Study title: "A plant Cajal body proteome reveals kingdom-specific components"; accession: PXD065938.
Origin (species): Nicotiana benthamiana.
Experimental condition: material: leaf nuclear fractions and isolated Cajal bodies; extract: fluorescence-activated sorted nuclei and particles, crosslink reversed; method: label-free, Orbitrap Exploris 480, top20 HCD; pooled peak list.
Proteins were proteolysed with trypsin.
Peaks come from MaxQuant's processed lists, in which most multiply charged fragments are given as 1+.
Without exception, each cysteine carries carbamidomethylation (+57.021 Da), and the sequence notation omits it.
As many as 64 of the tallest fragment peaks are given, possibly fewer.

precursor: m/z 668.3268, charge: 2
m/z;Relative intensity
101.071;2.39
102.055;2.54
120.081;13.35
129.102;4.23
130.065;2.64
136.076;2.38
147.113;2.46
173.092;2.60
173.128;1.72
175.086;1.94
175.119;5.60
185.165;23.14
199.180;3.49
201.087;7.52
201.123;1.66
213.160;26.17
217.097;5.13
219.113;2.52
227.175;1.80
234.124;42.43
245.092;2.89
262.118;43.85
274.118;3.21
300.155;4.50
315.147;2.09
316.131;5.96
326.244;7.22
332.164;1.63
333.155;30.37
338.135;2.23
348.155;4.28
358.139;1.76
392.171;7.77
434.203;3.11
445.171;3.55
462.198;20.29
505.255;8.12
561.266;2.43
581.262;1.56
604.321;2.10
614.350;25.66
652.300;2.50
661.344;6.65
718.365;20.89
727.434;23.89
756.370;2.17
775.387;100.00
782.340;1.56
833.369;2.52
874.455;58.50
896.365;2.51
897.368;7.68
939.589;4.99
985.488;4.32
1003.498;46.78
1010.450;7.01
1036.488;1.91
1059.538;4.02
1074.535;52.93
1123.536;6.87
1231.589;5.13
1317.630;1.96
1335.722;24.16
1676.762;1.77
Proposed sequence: NFAEVGGGVLGCR - near certain
Modifications: only the fixed ones; Formula: C56H90N18O18S; Bonds covered: 10 of 12; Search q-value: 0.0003
Explained peaks:
m/z 102.055: immonium E
m/z 120.081: immonium F
m/z 173.092: int(AE-CO)
m/z 175.119: y1
m/z 185.165: int(VL-CO)
m/z 201.087: int(AE)
m/z 213.160: int(VL)
m/z 219.113: int(FA)
m/z 234.124: a2
m/z 245.092: b2-NH3
m/z 262.118: b2
m/z 300.155: int(AEV)
m/z 315.147: b3-H2O
m/z 316.131: b3-NH3
m/z 333.155: b3
m/z 348.155: int(FAE)
m/z 392.171: y3
m/z 434.203: a4
m/z 445.171: b4-NH3
m/z 462.198: b4
m/z 505.255: y4
m/z 561.266: b5
m/z 604.321: y5
m/z 661.344: y6
m/z 718.365: y7
m/z 775.387: y8
m/z 874.455: y9
m/z 985.488: y10-H2O
m/z 1003.498: y10
m/z 1074.535: y11